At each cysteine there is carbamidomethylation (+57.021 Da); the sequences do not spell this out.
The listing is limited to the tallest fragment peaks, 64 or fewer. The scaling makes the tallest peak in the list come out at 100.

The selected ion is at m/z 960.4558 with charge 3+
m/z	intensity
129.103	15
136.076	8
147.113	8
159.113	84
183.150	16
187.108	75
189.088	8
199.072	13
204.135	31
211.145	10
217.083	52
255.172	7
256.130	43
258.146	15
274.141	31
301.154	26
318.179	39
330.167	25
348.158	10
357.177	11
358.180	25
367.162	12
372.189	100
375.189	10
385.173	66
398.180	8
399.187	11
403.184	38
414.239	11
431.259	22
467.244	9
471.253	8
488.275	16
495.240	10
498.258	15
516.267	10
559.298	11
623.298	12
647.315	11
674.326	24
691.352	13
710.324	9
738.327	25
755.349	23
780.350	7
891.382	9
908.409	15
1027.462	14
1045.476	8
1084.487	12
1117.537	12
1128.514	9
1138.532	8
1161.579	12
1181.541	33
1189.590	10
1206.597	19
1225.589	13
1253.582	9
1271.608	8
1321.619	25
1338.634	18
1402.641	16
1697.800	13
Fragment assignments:
y1-H2O: 129.103
imm. Y: 136.076
y1: 147.113
a2: 159.113
b2: 187.108
y2: 204.135
b3-H2O: 256.130
b3: 274.141
y3-NH3: 301.154
y3: 318.179
int YPS: 348.158
int EKN: 372.189
int SDIS: 403.184
b5: 488.275
Best candidate: SVSLTCM[+15.9949]INGFYPSDISVEWEKNGK with an M+2 precursor (85%) / something unlisted (15%)
Monoisotopic mass: 2876.3361 Da
Bond coverage: 6 of 24
Order taken from the database: S1-V2, L4-T5, C6-K22

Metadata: Sample details: organism: Homo sapiens; strain: HEK293T; material: cells; treatment: insulin; dose: 100 nM; time: 30 min; extract: anti-FLAG immunoprecipitation. Enzymatic digestion was performed using trypsin. The mass spectrometer was Orbitrap Fusion Lumos. The peak lists were processed by MaxQuant, which moves fragments of known charge to their 1+ m/z.